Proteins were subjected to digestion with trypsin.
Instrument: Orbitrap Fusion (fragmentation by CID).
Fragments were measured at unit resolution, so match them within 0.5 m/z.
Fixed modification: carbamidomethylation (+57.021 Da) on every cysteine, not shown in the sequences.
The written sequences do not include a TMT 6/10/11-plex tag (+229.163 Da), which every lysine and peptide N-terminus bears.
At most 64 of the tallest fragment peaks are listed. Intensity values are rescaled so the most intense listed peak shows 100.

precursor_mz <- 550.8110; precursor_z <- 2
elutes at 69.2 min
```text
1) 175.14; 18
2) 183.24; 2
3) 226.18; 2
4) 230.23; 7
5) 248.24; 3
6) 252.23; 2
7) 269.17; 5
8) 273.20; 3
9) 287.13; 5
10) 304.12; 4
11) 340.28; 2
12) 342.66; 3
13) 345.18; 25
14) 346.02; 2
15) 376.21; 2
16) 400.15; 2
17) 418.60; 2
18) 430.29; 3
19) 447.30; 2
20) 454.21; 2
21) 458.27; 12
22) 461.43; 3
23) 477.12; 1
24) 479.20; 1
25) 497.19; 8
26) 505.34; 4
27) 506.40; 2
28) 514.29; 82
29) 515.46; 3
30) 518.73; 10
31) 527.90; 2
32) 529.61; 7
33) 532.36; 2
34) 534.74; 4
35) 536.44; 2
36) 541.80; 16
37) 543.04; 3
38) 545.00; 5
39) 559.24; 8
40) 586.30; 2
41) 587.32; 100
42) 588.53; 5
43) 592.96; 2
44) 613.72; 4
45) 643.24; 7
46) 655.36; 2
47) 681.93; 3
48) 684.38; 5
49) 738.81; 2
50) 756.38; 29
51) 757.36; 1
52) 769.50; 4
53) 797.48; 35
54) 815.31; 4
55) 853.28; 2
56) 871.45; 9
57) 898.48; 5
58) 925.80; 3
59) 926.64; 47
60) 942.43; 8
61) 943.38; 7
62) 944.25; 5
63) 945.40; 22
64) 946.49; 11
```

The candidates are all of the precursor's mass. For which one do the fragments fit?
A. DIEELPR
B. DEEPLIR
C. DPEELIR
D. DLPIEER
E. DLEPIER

Select E (DLEPIER). Series b and y, matched ions: 8 for A, 4 for B, 4 for C, 9 for D and 11 for E.

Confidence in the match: very high
Annotation: 175.14 -> y1; 287.13 -> y2-NH3; 304.12 -> y2; 345.18 -> b1; 430.29 -> a2; 458.27 -> b2; 497.19 -> y4-NH3; 514.29 -> y4; 515.46 -> y4 isotope; 541.80 -> precursor-H2O²⁺; 559.24 -> a3; 587.32 -> b3; 643.24 -> y5; 684.38 -> b4; 756.38 -> y6; 757.36 -> y6 isotope; 769.50 -> a5; 797.48 -> b5; 898.48 -> a6; 926.64 -> b6